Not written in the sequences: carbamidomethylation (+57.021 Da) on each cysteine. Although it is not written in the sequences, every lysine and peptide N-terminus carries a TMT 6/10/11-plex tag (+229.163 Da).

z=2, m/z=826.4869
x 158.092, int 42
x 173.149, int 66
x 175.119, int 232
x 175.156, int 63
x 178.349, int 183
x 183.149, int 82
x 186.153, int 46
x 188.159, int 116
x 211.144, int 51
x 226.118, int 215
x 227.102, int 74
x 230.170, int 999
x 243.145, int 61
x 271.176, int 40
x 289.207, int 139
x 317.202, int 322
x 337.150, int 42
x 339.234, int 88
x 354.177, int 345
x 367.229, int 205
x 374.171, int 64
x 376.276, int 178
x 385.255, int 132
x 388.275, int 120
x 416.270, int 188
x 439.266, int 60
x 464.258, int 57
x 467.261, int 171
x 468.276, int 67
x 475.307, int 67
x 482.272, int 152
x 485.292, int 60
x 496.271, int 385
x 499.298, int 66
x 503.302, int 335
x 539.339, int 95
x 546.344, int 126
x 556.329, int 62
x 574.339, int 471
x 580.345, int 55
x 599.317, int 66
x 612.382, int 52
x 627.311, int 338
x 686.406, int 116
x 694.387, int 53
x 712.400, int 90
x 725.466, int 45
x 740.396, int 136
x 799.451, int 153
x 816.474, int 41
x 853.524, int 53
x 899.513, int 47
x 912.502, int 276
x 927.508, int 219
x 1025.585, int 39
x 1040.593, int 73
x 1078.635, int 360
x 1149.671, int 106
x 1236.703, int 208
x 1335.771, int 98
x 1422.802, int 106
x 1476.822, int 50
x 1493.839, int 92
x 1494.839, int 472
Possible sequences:
1) SVSAPQQIINPIR: 0.99
Modified residues: only the fixed ones | Calculated mass: 1650.9620 Da | Mass error: -1.7 ppm | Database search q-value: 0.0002 | Stretches of unproven order: P5-Q6, P11-I12
Annotated peaks: [(175.12, "y1"), (385.26, "y3"), (499.30, "y4"), (612.38, "y5"), (725.47, "y6"), (853.52, "y7"), (1078.64, "y9"), (1149.67, "y10"), (1236.70, "y11"), (1335.77, "y12"), (317.20, "b1"), (416.27, "b2"), (503.30, "b3"), (574.34, "b4"), (799.45, "b6"), (927.51, "b7"), (1040.59, "b8"), (158.09, "y1-NH3"), (271.18, "y2-NH3"), (482.27, "y4-NH3"), (485.29, "b3-H2O"), (556.33, "b4-H2O"), (289.21, "a1"), (388.28, "a2"), (475.31, "a3"), (546.34, "a4"), (899.51, "a7"), (354.18, "int(PQQ)"), (467.26, "int(PQQI)"), (580.35, "int(PQQII)"), (694.39, "int(PQQIIN)"), (230.17, "tag ion")]
Probable co-eluting peptide: HEMLPEFYK/2 at m/z 826.45, with y1 376.28, b2 496.27, y2 539.34, b3 627.31, y3 686.41, b4 740.40, y5 912.50, y6 1025.59

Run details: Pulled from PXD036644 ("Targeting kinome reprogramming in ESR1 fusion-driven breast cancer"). Species in the dataset: Homo sapiens and Mus musculus. Sample details: material: patient-derived xenograft tumor; clinical group: ER-positive breast cancer; fraction: 05. Cleaved with trypsin. Tandem mass spectra were obtained on LTQ Orbitrap by means of HCD fragmentation.